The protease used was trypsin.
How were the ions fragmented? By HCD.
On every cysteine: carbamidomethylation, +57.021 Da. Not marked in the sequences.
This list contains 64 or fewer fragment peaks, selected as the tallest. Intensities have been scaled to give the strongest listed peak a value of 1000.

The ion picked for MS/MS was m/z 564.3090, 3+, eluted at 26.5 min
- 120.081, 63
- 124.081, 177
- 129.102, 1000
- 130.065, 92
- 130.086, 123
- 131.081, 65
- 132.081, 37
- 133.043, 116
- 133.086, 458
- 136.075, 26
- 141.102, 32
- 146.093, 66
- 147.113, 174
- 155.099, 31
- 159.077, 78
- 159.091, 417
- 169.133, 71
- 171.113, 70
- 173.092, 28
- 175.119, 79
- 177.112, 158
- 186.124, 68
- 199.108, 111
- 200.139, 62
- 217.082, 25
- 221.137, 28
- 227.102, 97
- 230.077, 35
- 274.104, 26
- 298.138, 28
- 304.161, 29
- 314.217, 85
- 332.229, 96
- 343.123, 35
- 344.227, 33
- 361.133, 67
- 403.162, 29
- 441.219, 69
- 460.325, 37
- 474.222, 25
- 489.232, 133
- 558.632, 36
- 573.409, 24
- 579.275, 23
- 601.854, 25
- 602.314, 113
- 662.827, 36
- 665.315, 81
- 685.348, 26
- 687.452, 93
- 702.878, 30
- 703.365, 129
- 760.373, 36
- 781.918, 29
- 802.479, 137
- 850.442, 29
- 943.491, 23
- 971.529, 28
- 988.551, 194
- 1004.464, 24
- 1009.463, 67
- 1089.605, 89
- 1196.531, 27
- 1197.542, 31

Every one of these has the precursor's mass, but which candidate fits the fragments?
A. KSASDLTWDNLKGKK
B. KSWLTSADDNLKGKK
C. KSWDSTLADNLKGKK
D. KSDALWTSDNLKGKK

Candidate A: KSASDLTWDNLKGKK. Totals of matched b and y ions: 16 for A, 11 for B, 9 for C and 9 for D.

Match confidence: almost certain, 99%
Ions assigned: y1-H2O (129.102), y1-NH3 (130.086), y1 (147.113), immonium W (159.091), b2-NH3 (199.108), internal-ASD (274.104), y3-H2O (314.217), y3 (332.229), y6++ (344.227), internal-SASD (361.133), internal-TWD (403.162), y4 (460.325), b5 (489.232), parent-NH3+++ (558.632), y5 (573.409), y10++ (601.854), b6 (602.314), b7-H2O (685.348), y6 (687.452), y12++ (702.878), b7 (703.365), y14++ (781.918), y7 (802.479), y8-NH3 (971.529), y8 (988.551), b9 (1004.464), y9 (1089.605)